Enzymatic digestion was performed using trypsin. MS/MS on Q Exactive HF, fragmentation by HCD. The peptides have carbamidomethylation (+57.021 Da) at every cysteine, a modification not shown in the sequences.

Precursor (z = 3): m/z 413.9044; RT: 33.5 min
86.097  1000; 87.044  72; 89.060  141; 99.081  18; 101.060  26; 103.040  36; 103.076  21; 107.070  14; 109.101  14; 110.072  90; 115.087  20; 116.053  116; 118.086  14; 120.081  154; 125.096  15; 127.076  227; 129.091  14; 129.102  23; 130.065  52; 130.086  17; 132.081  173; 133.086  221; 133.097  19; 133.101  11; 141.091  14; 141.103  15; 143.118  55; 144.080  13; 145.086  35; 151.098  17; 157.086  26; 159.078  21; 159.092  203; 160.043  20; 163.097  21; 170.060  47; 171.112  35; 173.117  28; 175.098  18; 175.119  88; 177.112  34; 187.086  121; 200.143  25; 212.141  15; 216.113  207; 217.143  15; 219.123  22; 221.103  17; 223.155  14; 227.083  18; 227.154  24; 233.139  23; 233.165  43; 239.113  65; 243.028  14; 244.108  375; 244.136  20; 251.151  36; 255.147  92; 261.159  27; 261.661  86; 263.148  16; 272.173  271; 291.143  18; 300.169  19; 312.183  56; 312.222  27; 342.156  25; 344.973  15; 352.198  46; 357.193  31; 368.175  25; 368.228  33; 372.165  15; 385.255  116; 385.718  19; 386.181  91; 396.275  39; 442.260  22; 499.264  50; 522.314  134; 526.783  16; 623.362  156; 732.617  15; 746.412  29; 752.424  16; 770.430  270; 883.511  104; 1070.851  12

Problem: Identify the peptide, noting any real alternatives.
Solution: IGWIFTHLPR, 0.99

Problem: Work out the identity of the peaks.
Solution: 86.097 (imm. L/I), 110.072 (imm. H), 120.081 (imm. F), 143.118 (a2), 159.092 (imm. W), 171.112 (b2), 175.119 (y1), 216.113 (int GW-28), 221.103 (int TH-18), 223.155 (int HL-28), 233.165 (int IF-28), 239.113 (int TH), 244.108 (int GW), 251.151 (int HL), 255.147 (y2-17), 261.159 (int IF), 261.661 (y4^2+), 272.173 (y2), 300.169 (int WI), 312.183 (y5^2+), 352.198 (int THL), 357.193 (b3), 368.228 (y3-17), 385.255 (y3), 385.718 (y6^2+), 386.181 (int FTH), 442.260 (y7^2+), 499.264 (int IFTH), 522.314 (y4), 526.783 (y8-17^2+), 623.362 (y5), 752.424 (y6-18), 770.430 (y6), 883.511 (y7)

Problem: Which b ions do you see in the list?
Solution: b2 and b3.